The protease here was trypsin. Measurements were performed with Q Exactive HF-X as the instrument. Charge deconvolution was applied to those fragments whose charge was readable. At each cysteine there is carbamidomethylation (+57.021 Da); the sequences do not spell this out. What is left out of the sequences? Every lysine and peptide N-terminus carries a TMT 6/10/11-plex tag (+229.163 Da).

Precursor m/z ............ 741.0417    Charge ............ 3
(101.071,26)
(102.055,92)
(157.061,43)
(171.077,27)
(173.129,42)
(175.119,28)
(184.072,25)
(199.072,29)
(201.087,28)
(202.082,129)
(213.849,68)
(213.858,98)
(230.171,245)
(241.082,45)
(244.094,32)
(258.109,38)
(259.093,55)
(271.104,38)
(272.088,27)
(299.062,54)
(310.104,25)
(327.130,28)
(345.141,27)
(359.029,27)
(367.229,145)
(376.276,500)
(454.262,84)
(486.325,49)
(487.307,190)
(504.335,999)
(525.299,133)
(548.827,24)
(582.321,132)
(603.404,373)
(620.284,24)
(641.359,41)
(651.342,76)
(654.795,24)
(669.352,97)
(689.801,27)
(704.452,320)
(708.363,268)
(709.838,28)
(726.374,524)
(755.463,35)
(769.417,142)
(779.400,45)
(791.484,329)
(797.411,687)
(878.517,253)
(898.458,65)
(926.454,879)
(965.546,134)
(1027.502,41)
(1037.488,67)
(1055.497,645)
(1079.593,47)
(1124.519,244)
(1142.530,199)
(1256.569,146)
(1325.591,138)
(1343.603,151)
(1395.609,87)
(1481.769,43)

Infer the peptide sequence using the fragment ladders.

The precursor ion (m/z 741.0417, charge 3+) has a neutral mass of 2220.103 Da.

The y-ion series, read from the C-terminus, with a start of 19.018 (water plus a proton):
y1 376.276: +357.258 = K(+229.16)
y2 504.335: +128.059 = Q
y3 603.404: +99.069 = V
y4 704.452: +101.048 = T
y5 791.484: +87.032 = S
y6 878.517: +87.033 = S
y7 965.546: +87.029 = S
y8 1079.593: +114.047 = N
Difference between MH+ and the last y ion: 1141.52 = a gap, left open

The b-ion series, read from the N-terminus, with a start of 1.007 (one proton):
b1 367.229: +366.222 = H with the terminal +229.16
b2 454.262: +87.033 = S
b3 525.299: +71.037 = A
b4 582.321: +57.022 = G
b5 669.352: +87.031 = S
b6 726.374: +57.022 = G
b7 797.411: +71.037 = A
b8 926.454: +129.043 = E
b9 1055.497: +129.043 = E
b10 1142.530: +87.033 = S
b11 1256.569: +114.039 = N
b12 1343.603: +87.034 = S

Peptide matched to the spectrum: HSAGSGAEESNSSSTVQK, computed mass 2220.102 Da.

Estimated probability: 0.99
Fragment matches: 101.071 -> Imm-Q, 102.055 -> Imm-E, 184.072 -> internal SN-H2O, 201.087 -> internal AE, 202.082 -> internal SN, 230.171 -> tag ion, 241.082 -> internal EE-H2O, 258.109 -> internal GAE, 259.093 -> internal EE, 345.141 -> internal SGAE, 367.229 -> b1, 376.276 -> y1, 454.262 -> b2, 486.325 -> y2-H2O, 487.307 -> y2-NH3, 504.335 -> y2, 525.299 -> b3, 582.321 -> b4, 603.404 -> y3, 641.359 -> a5, 651.342 -> b5-H2O, 669.352 -> b5, 704.452 -> y4, 708.363 -> b6-H2O, 726.374 -> b6, 769.417 -> a7, 779.400 -> b7-H2O, 791.484 -> y5, 797.411 -> b7, 878.517 -> y6, 898.458 -> a8, 926.454 -> b8, 965.546 -> y7, 1027.502 -> a9, 1037.488 -> b9-H2O, 1055.497 -> b9, 1079.593 -> y8, 1124.519 -> b10-H2O, 1142.530 -> b10, 1256.569 -> b11, 1325.591 -> b12-H2O, 1343.603 -> b12